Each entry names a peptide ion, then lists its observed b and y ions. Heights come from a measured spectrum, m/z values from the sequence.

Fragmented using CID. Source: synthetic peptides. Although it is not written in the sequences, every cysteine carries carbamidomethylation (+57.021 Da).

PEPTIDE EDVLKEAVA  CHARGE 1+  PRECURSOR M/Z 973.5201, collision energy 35
344.145	2	b(3)
457.229	3	b(4)
517.298	4	y(5)
585.324	4	b(5)
630.382	2	y(6)
714.367	14	b(6)
729.451	6	y(7)
785.404	27	b(7)
844.477	1	y(8)
884.472	100	b(8)

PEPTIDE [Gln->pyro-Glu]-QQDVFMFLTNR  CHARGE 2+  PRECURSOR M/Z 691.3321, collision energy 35
240.098	7	b(2)
289.162	13	y(2)
325.685	3	y(5)(2+)
355.125	24	b(3)
390.210	45	y(3)
391.205	11	y(6)(2+)
454.193	52	b(4)
464.739	13	y(7)(2+)
503.294	83	y(4)
514.273	3	y(8)(2+)
571.787	13	y(9)(2+)
601.262	75	b(5)
635.816	7	y(10)(2+)
650.362	79	y(5)
732.302	56	b(6)
781.403	51	y(6)
879.371	59	b(7)
928.471	100	y(7)
992.455	42	b(8)
1027.539	3	y(8)
1093.502	21	b(9)
1142.566	4	y(9)
1207.545	8	b(10)

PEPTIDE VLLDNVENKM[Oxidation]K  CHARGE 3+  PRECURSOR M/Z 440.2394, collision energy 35
213.160	11	b(2)
294.148	2	y(2)
326.244	2	b(3)
382.702	1	y(6)(2+)
422.243	7	y(3)
497.237	4	y(8)(2+)
536.286	2	y(4)
553.779	100	y(9)(2+)
555.314	24	b(5)
610.321	16	y(10)(2+)

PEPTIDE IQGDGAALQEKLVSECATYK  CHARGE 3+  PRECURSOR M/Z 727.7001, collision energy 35
242.150	4	b(2)
414.198	1	b(4)
542.257	2	b(6)
556.291	1	b(11)(2+)
599.810	2	y(10)(2+)
612.833	2	b(12)(2+)
613.294	4	b(7)
642.292	5	y(5)
662.367	4	b(13)(2+)
664.332	4	y(11)(2+)
705.883	9	b(14)(2+)
771.334	2	y(6)
784.903	2	y(13)(2+)
820.422	3	y(14)(2+)
850.420	1	b(16)(2+)
854.437	2	b(9)
855.940	2	y(15)(2+)
858.366	7	y(7)
884.451	9	y(16)(2+)
885.938	3	b(17)(2+)
941.964	6	y(17)(2+)
957.435	4	y(8)
970.475	100	y(18)(2+)
983.479	3	b(10)
1017.994	2	b(19)(2+)
1034.504	5	y(19)(2+)
1070.519	1	y(9)

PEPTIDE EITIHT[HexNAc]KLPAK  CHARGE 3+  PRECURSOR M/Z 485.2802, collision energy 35
147.113	2	y(1)
214.647	13	y(4)(2+)
243.134	6	b(2)
278.694	1	y(5)(2+)
315.203	3	y(3)
428.287	3	y(4)
430.758	6	y(6)(2+)
457.266	1	b(4)
499.287	19	y(7)(2+)
556.382	6	y(5)
570.319	2	b(8)(2+)
594.325	1	b(5)
606.353	100	y(9)(2+)
618.845	7	b(9)(2+)
654.364	10	b(10)(2+)
662.895	5	y(10)(2+)

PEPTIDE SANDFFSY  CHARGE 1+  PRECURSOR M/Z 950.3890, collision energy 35
388.146	12	b(4)
416.182	3	y(3)
535.215	39	b(5)
563.250	7	y(4)
678.277	3	y(5)
682.283	100	b(6)
769.315	83	b(7)
792.320	10	y(6)

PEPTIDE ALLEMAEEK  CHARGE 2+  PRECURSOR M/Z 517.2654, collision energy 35
185.128	23	b(2)
276.155	5	y(2)
298.213	12	b(3)
405.198	10	y(3)
425.205	37	y(7)(2+)
427.255	10	b(4)
476.235	12	y(4)
481.747	3	y(8)(2+)
558.296	7	b(5)
607.276	26	y(5)
629.333	9	b(6)
736.318	48	y(6)
758.375	6	b(7)
849.402	100	y(7)
887.418	4	b(8)

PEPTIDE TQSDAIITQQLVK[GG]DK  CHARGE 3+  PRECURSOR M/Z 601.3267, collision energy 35
230.114	15	b(2)
252.642	2	y(3)(2+)
262.140	6	y(2)
317.146	2	b(3)
358.719	2	y(5)(2+)
422.748	2	y(6)(2+)
432.173	2	b(4)
486.777	7	y(7)(2+)
503.210	4	b(5)
504.278	19	y(3)
537.301	13	y(8)(2+)
593.843	15	y(9)(2+)
603.346	1	y(4)
616.294	13	b(6)
650.385	5	y(10)(2+)
685.904	5	y(11)(2+)
716.430	16	y(5)
729.378	11	b(7)
743.417	9	y(12)(2+)
770.920	4	b(13)(2+)
786.933	100	y(13)(2+)
828.434	5	b(14)(2+)
830.425	3	b(8)
844.489	13	y(6)
958.484	3	b(9)
972.547	2	y(7)
1073.595	2	y(8)
1086.543	2	b(10)
1186.679	1	y(9)
1199.627	1	b(11)